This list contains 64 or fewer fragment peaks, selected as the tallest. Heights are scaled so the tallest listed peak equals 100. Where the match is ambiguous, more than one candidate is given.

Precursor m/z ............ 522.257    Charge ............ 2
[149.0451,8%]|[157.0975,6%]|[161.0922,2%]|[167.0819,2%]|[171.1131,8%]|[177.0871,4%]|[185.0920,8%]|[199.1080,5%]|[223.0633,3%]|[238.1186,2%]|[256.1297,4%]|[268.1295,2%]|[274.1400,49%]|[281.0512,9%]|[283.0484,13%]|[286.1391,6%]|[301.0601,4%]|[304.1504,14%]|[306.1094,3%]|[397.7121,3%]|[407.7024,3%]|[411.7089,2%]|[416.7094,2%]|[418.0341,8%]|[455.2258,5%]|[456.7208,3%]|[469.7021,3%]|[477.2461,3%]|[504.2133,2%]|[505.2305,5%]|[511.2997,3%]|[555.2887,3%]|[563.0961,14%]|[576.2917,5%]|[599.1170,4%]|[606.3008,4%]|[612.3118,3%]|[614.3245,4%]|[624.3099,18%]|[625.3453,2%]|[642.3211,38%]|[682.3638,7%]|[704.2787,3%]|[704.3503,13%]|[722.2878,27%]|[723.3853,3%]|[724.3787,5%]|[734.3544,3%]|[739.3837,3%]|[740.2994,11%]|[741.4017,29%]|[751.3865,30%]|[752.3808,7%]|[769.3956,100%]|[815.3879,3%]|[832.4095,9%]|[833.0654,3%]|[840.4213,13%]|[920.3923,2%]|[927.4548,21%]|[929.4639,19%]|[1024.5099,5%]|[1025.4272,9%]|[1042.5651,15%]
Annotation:
| m/z | ion |
|---|---|
| 161.0922 | y2 |
| 416.7094 | y7++ |
| 456.7208 | y8-NH3++ |
| 576.2917 | y5 |
| 704.3503 | y6 |
| 752.3808 | b6 |
| 815.3879 | y7-NH3 |
| 832.4095 | y7 |
| 929.4639 | y8 |
Possible peptides:
1) NPQQQRMAA	probable
Mods: none | Molecular formula: C41H70N16O14S | Calculated monoisotopic mass: 1042.4978 Da | Intensity explained: 10% | Bond coverage: 6 of 8 | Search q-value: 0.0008 | Species: Homo sapiens | Measured neutral mass: 1042.499 Da

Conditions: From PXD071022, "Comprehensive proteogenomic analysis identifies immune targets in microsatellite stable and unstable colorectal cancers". The sample originates from Homo sapiens. Sample conditions: material: primary tumor tissue (large intestine); clinical group: mucinous adenocarcinoma; extract: HLA class I peptides (W6/32 immunoprecipitation). The analysis was done without digesting the sample with a protease. Data were collected on Orbitrap Ascend.